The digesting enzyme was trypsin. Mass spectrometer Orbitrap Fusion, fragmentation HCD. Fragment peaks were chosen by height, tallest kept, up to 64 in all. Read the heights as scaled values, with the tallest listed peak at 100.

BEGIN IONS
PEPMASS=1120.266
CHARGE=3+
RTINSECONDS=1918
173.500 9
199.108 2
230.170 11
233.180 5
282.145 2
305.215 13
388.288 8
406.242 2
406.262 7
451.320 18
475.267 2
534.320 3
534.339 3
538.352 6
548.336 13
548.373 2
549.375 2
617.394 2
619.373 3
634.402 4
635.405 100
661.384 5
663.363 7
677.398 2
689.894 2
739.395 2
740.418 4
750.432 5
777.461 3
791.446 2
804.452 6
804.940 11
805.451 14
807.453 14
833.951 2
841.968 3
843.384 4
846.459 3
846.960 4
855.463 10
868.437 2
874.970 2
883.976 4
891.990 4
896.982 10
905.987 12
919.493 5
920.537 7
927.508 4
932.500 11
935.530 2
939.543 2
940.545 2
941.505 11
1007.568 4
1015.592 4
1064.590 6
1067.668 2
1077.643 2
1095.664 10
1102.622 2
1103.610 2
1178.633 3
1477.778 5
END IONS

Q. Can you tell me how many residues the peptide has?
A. The peptide has 24 residues.

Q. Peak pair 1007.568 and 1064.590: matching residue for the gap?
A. Observed difference: 57.022. Matching residue: glycine (G). Residue mass: 57.021.

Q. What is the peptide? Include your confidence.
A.
- [TMTpro]-TQEK[TMTpro]PEGTETTAPTTNGSLGDPSK[TMTpro]: 99%

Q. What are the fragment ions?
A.
  199.108 internal PT
  305.215 intact tag
  406.262 b1+
  451.320 y1+
  534.320 b2+
  538.352 y2+
  548.336 b4++
  617.394 y3-H2O+
  635.405 y3+
  661.384 b6++
  663.363 b3+
  689.894 b7++
  739.395 y12++
  740.418 b8++
  750.432 y4+
  804.940 b9++
  807.453 y5+
  846.459 b10-H2O++
  846.960 b10-H2O++ iso1
  855.463 b10++
  896.982 b11-H2O++
  905.987 b11++
  920.537 y6+
  932.500 b12-H2O++
  941.505 b12++
  1007.568 y7+
  1064.590 y8+
  1067.668 a4+
  1095.664 b4+
  1178.633 y9+
  1477.778 y12+

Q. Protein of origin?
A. LIM and cysteine-rich domains protein 1 (Lmcd1, Q6AYF2), residues 214 to 237.

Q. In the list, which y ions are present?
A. y1, y2, y3, y4, y5, y6, y7, y8, y9 and y12.